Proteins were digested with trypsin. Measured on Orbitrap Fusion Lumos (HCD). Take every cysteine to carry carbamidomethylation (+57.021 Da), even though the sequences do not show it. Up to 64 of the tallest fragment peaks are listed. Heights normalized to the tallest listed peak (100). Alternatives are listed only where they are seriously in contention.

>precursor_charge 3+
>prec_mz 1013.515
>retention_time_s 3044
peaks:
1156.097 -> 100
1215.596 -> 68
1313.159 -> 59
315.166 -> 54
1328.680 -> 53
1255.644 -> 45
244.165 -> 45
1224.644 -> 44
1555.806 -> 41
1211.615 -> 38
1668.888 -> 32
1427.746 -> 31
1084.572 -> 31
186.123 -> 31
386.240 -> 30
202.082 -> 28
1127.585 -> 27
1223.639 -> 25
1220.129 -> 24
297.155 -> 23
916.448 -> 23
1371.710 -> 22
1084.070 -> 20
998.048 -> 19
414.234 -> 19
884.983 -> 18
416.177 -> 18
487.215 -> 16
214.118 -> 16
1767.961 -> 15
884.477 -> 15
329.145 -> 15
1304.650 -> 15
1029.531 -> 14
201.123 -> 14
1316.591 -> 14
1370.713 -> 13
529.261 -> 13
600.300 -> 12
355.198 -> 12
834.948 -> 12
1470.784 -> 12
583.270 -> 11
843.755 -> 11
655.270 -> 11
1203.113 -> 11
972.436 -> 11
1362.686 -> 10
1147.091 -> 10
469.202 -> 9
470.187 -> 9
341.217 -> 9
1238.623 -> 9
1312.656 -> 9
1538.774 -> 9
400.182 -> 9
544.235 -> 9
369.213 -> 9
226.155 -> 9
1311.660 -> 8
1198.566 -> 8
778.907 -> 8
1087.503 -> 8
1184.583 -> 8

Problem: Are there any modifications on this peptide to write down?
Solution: No.

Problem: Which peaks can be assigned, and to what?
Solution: 244.165: y2, 916.448: y8, 1029.531: y9, 1215.596: y11, 1328.680: y12, 1427.746: y13, 1555.806: y14, 1668.888: y15, 834.948: y15^2+, 1767.961: y16, 884.477: y16^2+, 998.048: y18^2+, 1084.070: y20^2+, 1127.585: y21^2+, 1156.097: y22^2+, 1220.129: y23^2+, 1255.644: y24^2+, 1313.159: y25^2+, 1362.686: y26^2+, 201.123: b2, 315.166: b3, 414.234: b4, 529.261: b5, 600.300: b6, 226.155: y2-18, 355.198: y3-18, 1198.566: y11-17, 1311.660: y12-17, 1538.774: y14-17, 1147.091: y22-18^2+, 1211.615: y23-17^2+, 1304.650: y25-17^2+, 297.155: b3-18, 583.270: b6-17, 386.240: a4, 186.123: int NV-28, 202.082: int SN, 214.118: int NV, 329.145: int NVD, 341.217: int VIQ, 400.182: int NVDA, 416.177: int SNVD, 884.983: y16^2+ isotope, 1084.572: y20^2+ isotope, 1312.656: y12-17 isotope

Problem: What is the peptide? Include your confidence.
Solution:
- ISNVDAQGSGDNIVIQVIGEISNRGEEPK - 99%

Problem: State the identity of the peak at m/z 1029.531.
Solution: m/z: 1029.531 | Ion: y9 | Description: the last 9 residues (ISNRGEEPK), charge 1+

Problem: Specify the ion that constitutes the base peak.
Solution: At m/z 1156.097 the ion is y22^2+, which denotes the last 22 residues (GSGDNIVIQVIGEISNRGEEPK), charge 2+.